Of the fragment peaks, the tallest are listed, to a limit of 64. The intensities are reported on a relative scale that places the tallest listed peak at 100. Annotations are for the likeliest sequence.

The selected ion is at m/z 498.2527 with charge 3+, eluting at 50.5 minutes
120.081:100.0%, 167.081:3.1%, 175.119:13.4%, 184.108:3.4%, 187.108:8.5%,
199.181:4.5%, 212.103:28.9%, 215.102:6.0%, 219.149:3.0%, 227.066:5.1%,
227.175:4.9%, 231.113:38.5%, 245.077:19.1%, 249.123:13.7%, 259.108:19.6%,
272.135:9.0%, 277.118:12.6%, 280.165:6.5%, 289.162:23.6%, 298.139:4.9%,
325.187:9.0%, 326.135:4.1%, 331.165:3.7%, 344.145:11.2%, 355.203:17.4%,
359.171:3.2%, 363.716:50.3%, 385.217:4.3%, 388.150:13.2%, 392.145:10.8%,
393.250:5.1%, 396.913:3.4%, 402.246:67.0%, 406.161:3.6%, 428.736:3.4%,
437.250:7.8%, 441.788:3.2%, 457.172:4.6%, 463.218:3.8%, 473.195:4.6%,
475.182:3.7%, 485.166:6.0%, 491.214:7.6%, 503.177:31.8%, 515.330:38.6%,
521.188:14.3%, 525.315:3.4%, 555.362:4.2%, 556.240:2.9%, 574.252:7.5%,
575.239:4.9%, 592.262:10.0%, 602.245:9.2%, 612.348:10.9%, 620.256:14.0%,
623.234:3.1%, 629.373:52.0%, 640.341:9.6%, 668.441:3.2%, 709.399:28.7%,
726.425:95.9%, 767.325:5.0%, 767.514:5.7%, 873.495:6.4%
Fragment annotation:
immonium F 120.081
y6 726.425
y3 402.246
y5 629.373
y6++ 363.716
y4 515.330
b4-H2O 503.177
int(PN) 212.103
y6-NH3 709.399
y2 289.162
b2-H2O 259.108
int(ED) 245.077
y6-NH3++ 355.203
b4 521.188
b5 620.256
a2 249.123
y1 175.119
b3-H2O 388.150
b2 277.118
int(EDV) 344.145
y5-NH3 612.348
int(FED) 392.145
a5 592.262
b5-H2O 602.245
int(PNI) 325.187
y2-NH3 272.135
int(DV-CO) 187.108
y7++ 437.250
int(FEDV) 491.214
y7 873.495
int(DV) 215.102
int(ED-H2O) 227.066
b6 767.325
int(IL) 227.175
int(IL-CO) 199.181
y3-NH3 385.217
int(EDV-H2O) 326.135
b3 406.161
int(PN-CO) 184.108
y7-NH3++ 428.736
int(FPN) 359.171
Best hit: EFEDVFPNILNR [0.99]
Modified residues: none
Elemental formula: C68H101N17O21
Bonds covered: 10 of 11
Protein match: Melanoma-associated antigen E2 (MAGEE2, Q8TD90)
Order not shown by the fragments: E1-F2

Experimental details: The material is from Homo sapiens. Protease for the digest: trypsin. MS/MS fragmentation: HCD.